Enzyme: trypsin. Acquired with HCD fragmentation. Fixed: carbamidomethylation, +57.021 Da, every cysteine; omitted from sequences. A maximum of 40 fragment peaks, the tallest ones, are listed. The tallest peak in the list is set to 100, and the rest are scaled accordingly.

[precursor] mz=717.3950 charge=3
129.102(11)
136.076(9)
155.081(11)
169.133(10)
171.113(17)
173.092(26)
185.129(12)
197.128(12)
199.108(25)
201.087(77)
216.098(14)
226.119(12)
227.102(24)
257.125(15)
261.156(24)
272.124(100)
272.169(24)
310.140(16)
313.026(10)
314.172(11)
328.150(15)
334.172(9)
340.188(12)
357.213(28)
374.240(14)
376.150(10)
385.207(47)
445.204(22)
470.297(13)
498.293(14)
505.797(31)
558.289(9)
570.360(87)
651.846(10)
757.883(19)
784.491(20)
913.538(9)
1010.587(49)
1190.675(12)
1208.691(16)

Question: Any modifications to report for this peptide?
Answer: Negative.

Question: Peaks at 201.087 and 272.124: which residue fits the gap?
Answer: The peaks are 71.037 apart, matching alanine (A) with residue mass 71.037.

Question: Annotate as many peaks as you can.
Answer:
| m/z | ion |
|---|---|
| 261.156 | y2 |
| 374.240 | y3 |
| 570.360 | y5 |
| 784.491 | y7 |
| 913.538 | y8 |
| 1010.587 | y9 |
| 505.797 | y9(2+) |
| 1208.691 | y11 |
| 201.087 | b2 |
| 272.124 | b3 |
| 385.207 | b4 |
| 498.293 | b5 |
| 129.102 | y1-H2O |
| 357.213 | y3-NH3 |
| 1190.675 | y11-H2O |
| 173.092 | a2 |
| 470.297 | a5 |
| 169.133 | int PV-CO |
| 171.113 | int PT-CO |
| 185.129 | int AL |
| 197.128 | int PV |
| 199.108 | int PT |
| 216.098 | int SQ |
| 226.119 | int QP |
| 227.102 | int PE |
| 257.125 | int QQ |
| 310.140 | int TPE-H2O |
| 314.172 | int EAL |
| 328.150 | int TPE |
| 445.204 | int TSQQ |

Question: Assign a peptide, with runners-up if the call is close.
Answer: AEALITSQQPTPETLPVINK, 99%

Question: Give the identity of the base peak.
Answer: Peak m/z 272.124 -> b3: the first 3 residues (AEA), charge 1+.

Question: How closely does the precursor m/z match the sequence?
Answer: Since the calculated m/z is 717.3950, the error works out to +0.1 ppm.

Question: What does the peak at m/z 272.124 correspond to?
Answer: For m/z 272.124, the assignment is b3: the first 3 residues (AEA), charge 1+.

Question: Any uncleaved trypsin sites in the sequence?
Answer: No missed sites.